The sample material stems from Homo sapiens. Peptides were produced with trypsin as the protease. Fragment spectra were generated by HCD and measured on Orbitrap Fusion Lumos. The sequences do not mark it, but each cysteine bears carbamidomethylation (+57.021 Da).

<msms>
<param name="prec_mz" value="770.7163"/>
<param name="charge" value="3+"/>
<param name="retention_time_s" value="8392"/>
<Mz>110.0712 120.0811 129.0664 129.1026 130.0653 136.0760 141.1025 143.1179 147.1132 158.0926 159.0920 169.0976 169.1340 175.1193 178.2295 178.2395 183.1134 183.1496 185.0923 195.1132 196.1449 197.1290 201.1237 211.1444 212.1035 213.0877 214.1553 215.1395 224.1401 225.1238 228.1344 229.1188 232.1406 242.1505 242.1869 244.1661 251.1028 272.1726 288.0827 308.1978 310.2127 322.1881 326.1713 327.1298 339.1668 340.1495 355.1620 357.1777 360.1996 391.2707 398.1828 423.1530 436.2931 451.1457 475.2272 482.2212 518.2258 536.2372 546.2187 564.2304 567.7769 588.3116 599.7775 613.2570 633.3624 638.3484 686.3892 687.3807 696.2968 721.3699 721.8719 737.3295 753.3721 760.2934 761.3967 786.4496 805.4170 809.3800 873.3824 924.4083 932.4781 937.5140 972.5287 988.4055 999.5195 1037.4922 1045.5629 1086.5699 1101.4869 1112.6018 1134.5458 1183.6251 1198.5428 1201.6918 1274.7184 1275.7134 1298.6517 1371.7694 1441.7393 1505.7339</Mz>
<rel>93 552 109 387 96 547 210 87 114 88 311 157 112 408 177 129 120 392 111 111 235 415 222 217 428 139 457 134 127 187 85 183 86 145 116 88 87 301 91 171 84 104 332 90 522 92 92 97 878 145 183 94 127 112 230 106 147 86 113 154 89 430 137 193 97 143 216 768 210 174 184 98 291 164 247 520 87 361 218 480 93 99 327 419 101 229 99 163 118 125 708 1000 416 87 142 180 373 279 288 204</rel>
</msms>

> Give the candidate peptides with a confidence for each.
1. LDGN[Deamidated]YLKPPIPLDLM[Oxidation]MCFR (prob. 90%)

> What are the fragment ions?
175.1193: y1+ | 322.1881: y2+ | 482.2212: y3+ | 613.2570: y4+ | 760.2934: y5+ | 873.3824: y6+ | 988.4055: y7+ | 1101.4869: y8+ | 1198.5428: y9+ | 599.7775: y9++ | 1505.7339: y12+ | 753.3721: y12++ | 229.1188: b2+ | 564.2304: b5+ | 805.4170: b7+ | 999.5195: b9+ | 1112.6018: b10+ | 158.0926: y1-NH3+ | 696.2968: y5-CH4SO+ | 809.3800: y6-CH4SO+ | 924.4083: y7-CH4SO+ | 1037.4922: y8-CH4SO+ | 1134.5458: y9-CH4SO+ | 567.7769: y9-CH4SO++ | 1441.7393: y12-CH4SO+ | 721.3699: y12-CH4SO++ | 546.2187: b5-H2O+ | 201.1237: a2+ | 536.2372: a5+ | 288.0827: internal DGN[Deamidated] | 308.1978: internal PPI | 326.1713: internal PLD | 436.2931: internal LKPP | 451.1457: internal DGN[Deamidated]Y | 633.3624: internal PPIPLD | 120.0811: imm(F) | 136.0760: imm(Y) | 721.8719: y12-CH4SO++ 13C

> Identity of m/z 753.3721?
m/z 753.3721 is labelled y12++, which refers to the last 12 residues (PPIPLDLMMCFR), charge 2+.

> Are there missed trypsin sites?
The peptide contains none.

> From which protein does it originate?
Prolargin (PRELP, P51888), residues 357 to 375.